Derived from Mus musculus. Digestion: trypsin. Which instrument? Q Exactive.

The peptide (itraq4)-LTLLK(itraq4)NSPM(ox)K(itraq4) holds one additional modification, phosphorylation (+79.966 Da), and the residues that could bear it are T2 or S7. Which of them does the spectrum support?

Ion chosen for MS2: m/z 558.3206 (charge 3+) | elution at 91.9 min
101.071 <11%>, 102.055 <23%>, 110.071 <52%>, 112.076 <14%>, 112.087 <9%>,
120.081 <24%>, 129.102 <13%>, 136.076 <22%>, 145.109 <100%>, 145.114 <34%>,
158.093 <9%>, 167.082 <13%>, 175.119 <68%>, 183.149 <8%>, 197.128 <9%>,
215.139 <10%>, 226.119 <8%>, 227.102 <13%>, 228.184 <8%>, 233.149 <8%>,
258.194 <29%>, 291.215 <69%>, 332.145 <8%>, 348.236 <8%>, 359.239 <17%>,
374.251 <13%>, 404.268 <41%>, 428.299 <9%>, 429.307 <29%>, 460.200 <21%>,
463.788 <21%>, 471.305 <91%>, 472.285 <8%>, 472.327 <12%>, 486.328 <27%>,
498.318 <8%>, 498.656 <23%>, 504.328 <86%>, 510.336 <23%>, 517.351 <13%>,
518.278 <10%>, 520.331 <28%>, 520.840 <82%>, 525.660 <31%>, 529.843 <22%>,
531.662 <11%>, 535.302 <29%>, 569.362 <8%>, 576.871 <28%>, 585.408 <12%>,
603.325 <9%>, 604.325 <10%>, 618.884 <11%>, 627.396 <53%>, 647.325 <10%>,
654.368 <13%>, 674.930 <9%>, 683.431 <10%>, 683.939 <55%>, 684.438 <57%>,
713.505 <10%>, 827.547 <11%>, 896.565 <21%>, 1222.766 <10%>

Checked against b2 at 359.239, b5++ at 429.307 and b6++ at 486.328: S7 fits, no fit for T2. (itraq4)-LTLLK(itraq4)NS(ph)PM(ox)K(itraq4), with S7 as the site.

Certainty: confident
Annotated peaks: 145.109 [tag ion], 258.194 [b1], 291.215 [y1], 359.239 [b2], 374.251 [y2-CH4SO], 429.307 [b5++], 471.305 [y3-CH4SO], 472.327 [b3], 486.328 [b6++], 518.278 [y3-NH3], 520.840 [b7-H3PO4++], 525.660 [prec-H3PO4+++], 535.302 [y3], 569.362 [b8-H3PO4++], 585.408 [b4], 604.325 [y4-H3PO4]